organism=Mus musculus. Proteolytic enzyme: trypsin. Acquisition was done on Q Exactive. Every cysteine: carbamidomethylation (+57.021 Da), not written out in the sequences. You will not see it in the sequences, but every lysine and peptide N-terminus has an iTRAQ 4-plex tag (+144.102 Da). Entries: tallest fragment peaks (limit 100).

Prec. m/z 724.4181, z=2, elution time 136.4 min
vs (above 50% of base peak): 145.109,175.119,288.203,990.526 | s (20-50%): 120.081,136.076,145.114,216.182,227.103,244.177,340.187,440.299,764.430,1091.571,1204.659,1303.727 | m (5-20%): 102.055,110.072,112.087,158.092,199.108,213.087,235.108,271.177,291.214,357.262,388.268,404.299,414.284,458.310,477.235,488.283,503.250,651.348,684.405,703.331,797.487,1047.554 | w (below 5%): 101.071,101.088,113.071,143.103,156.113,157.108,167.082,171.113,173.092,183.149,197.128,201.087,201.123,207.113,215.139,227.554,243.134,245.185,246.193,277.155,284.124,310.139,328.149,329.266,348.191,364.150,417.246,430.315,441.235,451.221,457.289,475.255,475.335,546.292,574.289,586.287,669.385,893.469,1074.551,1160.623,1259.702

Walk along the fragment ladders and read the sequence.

Precursor at m/z 724.4181 and 2+, hence neutral mass 1446.822 Da.

y ladder, starting at 19.018 for water plus a proton, read from the C-terminus:
y1 175.119: +156.101 = R
y2 288.203: +113.084 = L/I
y3 417.246: +129.043 = E
y4 488.283: +71.037 = A
y5 651.348: +163.065 = Y
y6 764.430: +113.082 = L/I
y7 893.469: +129.039 = E
y8 990.526: +97.057 = P
y9 1091.571: +101.045 = T
y10 1204.659: +113.088 = L/I
Spacing between the final y ion and MH+: 243.17 = V with the terminal +144.10

Stepping through the b ions from the N-terminus, beginning from a proton (1.007):
b1 244.177: +243.170 = V with the terminal +144.10
b2 357.262: +113.085 = L/I
b3 458.310: +101.048 = T
b5 684.405: +226.095 = perhaps E + P (order unknown)
b6 797.487: +113.082 = L/I
b ion 1160.623: +363.136 = residues not identified by this step
Last b ion to MH+ minus water: 269.20 = perhaps L/I + R (order unknown)

It matches VLTPELYAELR, which is 1446.820 Da by calculation. Telling L from I takes more than these masses.

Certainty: very high, 99%
Identified fragments:
- imm. E, 102.055
- imm. R-NH3, 112.087
- imm. Y, 136.076
- whole tag, 145.109
- y1-H2O, 157.108
- y1-NH3, 158.092
- internal-TP-CO, 171.113
- internal-AE-CO, 173.092
- y1, 175.119
- internal-LT-H2O, 197.128
- internal-TP, 199.108
- internal-AE, 201.087
- internal-YA-CO, 207.113
- internal-LT, 215.139
- a1, 216.182
- internal-PE, 227.103
- internal-YA, 235.108
- internal-EL, 243.134
- b1, 244.177
- y2-NH3, 271.177
- internal-LY, 277.155
- y2, 288.203
- internal-TPE-H2O, 310.139
- internal-TPE, 328.149
- a2, 329.266
- internal-PEL, 340.187
- internal-LYA, 348.191
- b2, 357.262
- internal-YAE, 364.150
- y3, 417.246
- a3, 430.315
- b3-H2O, 440.299
- internal-LTPE, 441.235
- b3, 458.310
- internal-ELYA, 477.235
- y4, 488.283
- internal-PELY, 503.250
- y9²⁺, 546.292
- internal-PELYA, 574.289
- y5, 651.348
- b5, 684.405
- internal-PELYAE, 703.331
- y6, 764.430
- b6, 797.487
- y7, 893.469
- y8, 990.526
- y9-NH3, 1074.551
- y9, 1091.571
- b9, 1160.623
- y10, 1204.659